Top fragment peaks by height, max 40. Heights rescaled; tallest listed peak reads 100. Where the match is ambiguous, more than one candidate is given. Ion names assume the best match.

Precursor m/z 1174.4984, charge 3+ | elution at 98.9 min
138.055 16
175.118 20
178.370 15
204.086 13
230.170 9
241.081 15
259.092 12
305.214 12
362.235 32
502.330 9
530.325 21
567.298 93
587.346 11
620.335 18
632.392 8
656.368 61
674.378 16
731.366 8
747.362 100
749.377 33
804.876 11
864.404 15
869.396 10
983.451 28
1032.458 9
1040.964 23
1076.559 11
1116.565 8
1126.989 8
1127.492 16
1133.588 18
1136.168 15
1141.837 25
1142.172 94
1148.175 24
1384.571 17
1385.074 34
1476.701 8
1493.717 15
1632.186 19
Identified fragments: y(14)++ 747.362 | p-H3PO4+++ isotope 1142.172 | y(10)++ 567.298 | b(5)-H3PO4+ 656.368 | y(25)++ isotope 1385.074 | y(7)+ 749.377 | b(1)+ 362.235 | y(18)++ 983.451 | p-H3PO4+++ 1141.837 | y(19)++ 1040.964 | b(3)+ 530.325 | y(1)+ 175.118 | y(10)+ 1133.588 | y(6)+ 620.335 | y(25)++ 1384.571 | y(21)++ isotope 1127.492 | y(8)+ 864.404 | y(14)+ 1493.717 | int EE-H2O 241.081 | int EE 259.092 | intact tag 305.214 | b(4)+ 587.346 | y(15)++ 804.876 | y(16)++ 869.396 | y(19)-NH3++ 1032.458 | a(3)+ 502.330 | y(21)++ 1126.989 | y(7)-H2O+ 731.366 | y(14)-NH3+ 1476.701 | y(10)-NH3+ 1116.565
First choice: [+304.2071]-GPAGS[+79.9663]PC[+57.0215]EEGDDVEEDGTSDLRDEASSVTR (99%)
Mods: a TMTpro tag on the N-terminus, phosphorylation on S5 and carbamidomethylation on C7
Monoisotopic mass: 3520.4746 Da
Precursor mass error: -0.3 ppm
Share of listed intensity explained: 84%
Cleavages seen: 15 of 29

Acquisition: The sample under study is from Mus musculus. Experimental condition: material: pancreas tissue; extract: phosphopeptide enrichment (Fe-NTA). The proteins had been digested by trypsin. Recorded with HCD fragmentation (instrument: Orbitrap Fusion Lumos).